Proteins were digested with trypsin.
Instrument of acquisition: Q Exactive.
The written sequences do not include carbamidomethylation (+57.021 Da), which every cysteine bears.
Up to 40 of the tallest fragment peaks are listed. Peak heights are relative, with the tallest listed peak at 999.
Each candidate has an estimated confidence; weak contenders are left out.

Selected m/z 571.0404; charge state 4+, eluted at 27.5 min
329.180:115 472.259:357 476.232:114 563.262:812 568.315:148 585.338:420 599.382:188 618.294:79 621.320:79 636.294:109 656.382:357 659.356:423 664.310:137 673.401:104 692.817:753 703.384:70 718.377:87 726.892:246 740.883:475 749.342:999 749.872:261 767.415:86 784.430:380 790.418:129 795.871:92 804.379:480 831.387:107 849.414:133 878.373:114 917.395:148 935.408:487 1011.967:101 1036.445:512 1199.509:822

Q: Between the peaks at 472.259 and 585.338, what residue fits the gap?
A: It works out to 113.079, which fits leucine or isoleucine (L/I) (residue mass 113.084).

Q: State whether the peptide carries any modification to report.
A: No, none.

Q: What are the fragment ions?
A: 476.232 is y_4 | 563.262 is y_5 +S | 749.342 is y_7 +GE | 878.373 is y_8 +E | 935.408 is y_9 +G | 1036.445 is y_10 +T | 1199.509 is y_11 +Y | 664.310 is y_12^2+ +K | 692.817 is y_13^2+ +G | 472.259 is b_5 | 585.338 is b_6 +L | 656.382 is b_7 +A | 784.430 is b_8 +Q | 329.180 is y_3-H2O | 917.395 is y_9-H2O | 804.379 is y_15-H2O^2+ | 568.315 is b_6-NH3 | 767.415 is b_8-NH3

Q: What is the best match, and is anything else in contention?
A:
  AKANSLAQLGKYTGEGESEEAK | almost certain, 99%

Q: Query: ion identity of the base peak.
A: At m/z 749.342 the ion is y_7, which denotes the last 7 residues (GESEEAK), charge 1+.

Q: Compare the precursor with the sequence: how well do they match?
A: From the calculated m/z, 571.0381, an error of +4.0 ppm follows.

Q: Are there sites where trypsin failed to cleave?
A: Missed sites: 2, after K2 and K11.